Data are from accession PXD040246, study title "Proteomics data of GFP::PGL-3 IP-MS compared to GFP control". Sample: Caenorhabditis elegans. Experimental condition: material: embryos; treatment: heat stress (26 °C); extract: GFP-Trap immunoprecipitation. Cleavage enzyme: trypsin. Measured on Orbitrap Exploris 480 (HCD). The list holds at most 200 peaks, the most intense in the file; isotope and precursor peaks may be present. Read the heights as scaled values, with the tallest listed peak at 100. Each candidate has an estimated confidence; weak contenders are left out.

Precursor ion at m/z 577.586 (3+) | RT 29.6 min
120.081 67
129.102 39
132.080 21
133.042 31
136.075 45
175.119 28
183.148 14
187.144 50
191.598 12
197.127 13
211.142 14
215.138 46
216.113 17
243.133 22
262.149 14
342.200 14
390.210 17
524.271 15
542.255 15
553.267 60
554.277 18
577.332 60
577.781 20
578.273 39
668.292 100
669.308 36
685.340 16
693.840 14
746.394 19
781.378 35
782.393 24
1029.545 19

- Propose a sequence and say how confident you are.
  ELVSC[Carbamidomethyl]SNC[Carbamidomethyl]LDYQSR
Confidence: very high

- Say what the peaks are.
  imm(C(cam)) 133.042
imm(Y) 136.075
y1 175.119
a2 215.138
b2 243.133
y2 262.149
b3 342.200
y3 390.210
y4 553.267
y5 668.292
y6 781.378

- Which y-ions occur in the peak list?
  y1, y2, y3, y4, y5 and y6.